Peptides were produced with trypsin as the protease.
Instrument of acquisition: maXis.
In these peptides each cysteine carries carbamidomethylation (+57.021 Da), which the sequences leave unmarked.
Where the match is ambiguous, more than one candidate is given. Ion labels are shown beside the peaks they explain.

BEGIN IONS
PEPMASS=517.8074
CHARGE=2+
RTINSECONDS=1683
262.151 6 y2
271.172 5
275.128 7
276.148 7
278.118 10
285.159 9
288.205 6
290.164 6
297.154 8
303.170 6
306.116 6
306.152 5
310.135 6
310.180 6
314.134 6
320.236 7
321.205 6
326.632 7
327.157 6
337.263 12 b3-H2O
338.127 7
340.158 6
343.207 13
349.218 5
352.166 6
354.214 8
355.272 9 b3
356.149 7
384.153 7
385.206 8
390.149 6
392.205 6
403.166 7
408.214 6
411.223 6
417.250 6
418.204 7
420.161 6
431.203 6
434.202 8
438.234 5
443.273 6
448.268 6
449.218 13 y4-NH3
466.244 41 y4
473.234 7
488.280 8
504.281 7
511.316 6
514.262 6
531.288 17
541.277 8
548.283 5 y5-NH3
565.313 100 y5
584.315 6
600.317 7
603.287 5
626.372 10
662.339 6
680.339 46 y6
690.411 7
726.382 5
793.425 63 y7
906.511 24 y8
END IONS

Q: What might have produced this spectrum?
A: KLIDVGFSR (99%)